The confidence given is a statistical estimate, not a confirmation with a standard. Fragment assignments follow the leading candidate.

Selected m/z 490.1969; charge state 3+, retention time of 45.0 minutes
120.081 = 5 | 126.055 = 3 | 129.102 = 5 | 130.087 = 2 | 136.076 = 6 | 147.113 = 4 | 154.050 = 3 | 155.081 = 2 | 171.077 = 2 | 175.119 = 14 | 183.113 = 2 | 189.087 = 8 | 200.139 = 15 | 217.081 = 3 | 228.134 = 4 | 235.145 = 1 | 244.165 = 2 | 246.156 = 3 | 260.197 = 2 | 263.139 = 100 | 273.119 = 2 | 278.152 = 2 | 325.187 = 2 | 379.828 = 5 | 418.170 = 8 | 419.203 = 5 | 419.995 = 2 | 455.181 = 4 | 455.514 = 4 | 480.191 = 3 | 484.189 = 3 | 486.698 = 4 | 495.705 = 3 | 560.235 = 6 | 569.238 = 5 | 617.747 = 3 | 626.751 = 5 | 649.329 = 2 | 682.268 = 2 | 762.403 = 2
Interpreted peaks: none made
Top hit: unassigned

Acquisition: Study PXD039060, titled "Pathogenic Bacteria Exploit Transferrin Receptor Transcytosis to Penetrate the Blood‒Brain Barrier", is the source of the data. The origin of the sample is Homo sapiens. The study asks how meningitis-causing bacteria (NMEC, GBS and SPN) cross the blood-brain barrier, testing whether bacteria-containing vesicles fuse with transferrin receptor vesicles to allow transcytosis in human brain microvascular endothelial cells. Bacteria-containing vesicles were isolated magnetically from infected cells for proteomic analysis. Conditions of this sample: strain: HBMEC (human brain microvascular endothelial cells). Digestion enzyme: trypsin. Instrument: Q Exactive HF; fragmentation: HCD.